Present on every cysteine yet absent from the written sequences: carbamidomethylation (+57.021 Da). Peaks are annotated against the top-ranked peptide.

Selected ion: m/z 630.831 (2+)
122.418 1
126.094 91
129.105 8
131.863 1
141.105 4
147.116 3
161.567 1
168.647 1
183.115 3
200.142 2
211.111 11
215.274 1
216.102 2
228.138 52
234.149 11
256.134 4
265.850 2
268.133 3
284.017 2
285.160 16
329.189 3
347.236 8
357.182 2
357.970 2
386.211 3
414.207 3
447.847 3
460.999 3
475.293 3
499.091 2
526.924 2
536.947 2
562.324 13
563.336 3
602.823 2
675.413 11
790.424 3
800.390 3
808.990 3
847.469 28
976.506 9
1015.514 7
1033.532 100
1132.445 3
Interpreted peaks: 1033.532: y10, 228.138: b2, 847.469: y8, 285.160: b3, 562.324: y5, 675.413: y6, 211.111: b2-NH3, 234.149: y2, 976.506: y9, 129.105: y1-H2O, 347.236: y3, 1015.514: y10-H2O, 147.116: y1, 414.207: b4, 268.133: b3-NH3, 329.189: LSQ internal, 475.293: y4, 386.211: a4, 216.102: SQ internal, 200.142: a2
Proposed sequence: [Acetyl]-GKGEGDLSQLSK (prob. 95%)
Chemical formula: C52H89N15O21 | Backbone bonds with an ion: 9 of 11 | Source protein: Spliceosome-associated protein CWC15 homolog (CWC15, Q9P013) | Position in protein: 17-28 | Protein's organism: Homo sapiens | Neutral mass: 1259.647 Da | Stretches of unproven order: G1-K2, G5-D6

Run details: Taxon: Homo sapiens. The digest was prepared with trypsin. For these spectra the fragmentation method was HCD.